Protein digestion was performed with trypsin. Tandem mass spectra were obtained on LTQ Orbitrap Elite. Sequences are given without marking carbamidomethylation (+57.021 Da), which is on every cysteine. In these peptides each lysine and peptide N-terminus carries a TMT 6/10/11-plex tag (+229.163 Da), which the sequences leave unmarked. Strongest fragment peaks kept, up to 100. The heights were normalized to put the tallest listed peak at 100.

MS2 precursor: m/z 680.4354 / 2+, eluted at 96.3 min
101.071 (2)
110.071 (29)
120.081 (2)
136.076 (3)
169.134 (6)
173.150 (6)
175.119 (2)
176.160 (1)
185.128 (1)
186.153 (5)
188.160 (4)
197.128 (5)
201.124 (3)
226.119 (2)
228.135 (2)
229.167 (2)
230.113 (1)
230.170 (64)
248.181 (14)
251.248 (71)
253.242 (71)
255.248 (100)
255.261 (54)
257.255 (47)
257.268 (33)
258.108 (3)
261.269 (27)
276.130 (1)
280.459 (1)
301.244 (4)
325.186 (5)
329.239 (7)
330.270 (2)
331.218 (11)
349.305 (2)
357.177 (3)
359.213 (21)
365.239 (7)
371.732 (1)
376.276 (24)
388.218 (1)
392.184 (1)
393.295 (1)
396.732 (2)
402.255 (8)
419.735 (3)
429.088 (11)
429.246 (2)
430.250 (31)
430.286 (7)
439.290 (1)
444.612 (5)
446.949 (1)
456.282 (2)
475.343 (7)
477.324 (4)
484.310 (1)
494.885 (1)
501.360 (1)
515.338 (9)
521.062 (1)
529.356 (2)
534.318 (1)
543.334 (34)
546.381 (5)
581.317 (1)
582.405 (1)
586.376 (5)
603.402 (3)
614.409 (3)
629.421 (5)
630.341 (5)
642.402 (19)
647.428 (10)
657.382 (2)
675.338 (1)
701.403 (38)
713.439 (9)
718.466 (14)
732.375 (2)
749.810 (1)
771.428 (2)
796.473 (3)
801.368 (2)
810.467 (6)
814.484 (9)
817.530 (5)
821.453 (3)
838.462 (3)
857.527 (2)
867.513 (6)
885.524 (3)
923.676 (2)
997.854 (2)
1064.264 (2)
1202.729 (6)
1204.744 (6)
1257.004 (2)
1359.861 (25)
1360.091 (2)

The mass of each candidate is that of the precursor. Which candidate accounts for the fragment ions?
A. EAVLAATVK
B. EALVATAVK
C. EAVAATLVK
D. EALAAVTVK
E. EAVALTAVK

Chosen: B (EALVATAVK). b and y ions matched: 9 for A, 13 for B, 5 for C, 7 for D and 9 for E.

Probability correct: 99%
Explained peaks:
y1: 376.276
y2: 475.343
y3: 546.381
y4: 647.428
y5: 718.466
y6: 817.530
b1: 359.213
b2: 430.250
b3: 543.334
b4: 642.402
b5: 713.439
b6: 814.484
b7: 885.524
y3-NH3: 529.356
y4-H2O: 629.421
b6-H2O: 796.473
b7-H2O: 867.513
a1: 331.218
a2: 402.255
a3: 515.338
a4: 614.409
a7: 857.527
precursor: 1359.861
cleaved tag: 230.170